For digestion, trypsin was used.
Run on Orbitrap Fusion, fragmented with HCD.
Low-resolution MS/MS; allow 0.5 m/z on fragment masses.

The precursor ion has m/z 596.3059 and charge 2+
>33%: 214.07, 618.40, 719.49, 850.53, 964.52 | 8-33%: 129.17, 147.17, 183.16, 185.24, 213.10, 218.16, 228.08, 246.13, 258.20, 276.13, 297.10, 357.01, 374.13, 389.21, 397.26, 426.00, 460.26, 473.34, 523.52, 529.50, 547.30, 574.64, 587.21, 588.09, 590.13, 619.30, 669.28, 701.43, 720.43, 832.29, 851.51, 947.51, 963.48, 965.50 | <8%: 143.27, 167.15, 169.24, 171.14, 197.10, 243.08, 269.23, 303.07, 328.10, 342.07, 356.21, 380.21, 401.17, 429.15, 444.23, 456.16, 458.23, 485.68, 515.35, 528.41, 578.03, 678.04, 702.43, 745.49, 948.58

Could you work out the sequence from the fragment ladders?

The precursor, m/z 596.3059 with charge state 2+, has neutral mass 1190.597 Da.

Starting from water plus a proton (19.018), the y series reads from the C-terminus:
y1 147.17: +128.15 = K/Q
y2 276.13: +128.96 = E
y3 389.21: +113.08 = L/I
y4 460.26: +71.05 = A
y5 547.30: +87.04 = S
y6 618.40: +71.10 = A
y7 719.49: +101.09 = T
y8 850.53: +131.04 = M
y9 964.52: +113.99 = N
Remainder from the last y ion to MH+: 227.08 = a gap (could be A + R, or K/Q + V, or L/I + N, in either order)

b series, N-terminal end first, starting from the mass of a proton (1.007):
b? 129.17: +128.16 = a gap (could be K/Q, or A + G, in either order)
b? 228.08: +98.91 = V
b? 473.34: +245.26 = a gap (could be M + N, in either order)

Together the steps give {128.16}VNMTASALE(K/Q), with each open stretch written as its mass. I and L are not distinguished.

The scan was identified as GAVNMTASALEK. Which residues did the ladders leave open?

128.16: GA, 128.059 by calculation
The whole peptide comes to 1190.597 Da, against 1190.597 measured.

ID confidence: 99%
Fragment assignments: 129.17 b2; 147.17 y1; 228.08 b3; 258.20 y2-18; 276.13 y2; 389.21 y3; 426.00 y8^2+; 456.16 b5-17; 460.26 y4; 473.34 b5; 547.30 y5; 618.40 y6; 619.30 y6 13C; 701.43 y7-18; 719.49 y7; 720.43 y7 13C; 850.53 y8; 851.51 y8 13C; 947.51 y9-17; 948.58 y9-17 13C; 964.52 y9; 965.50 y9 13C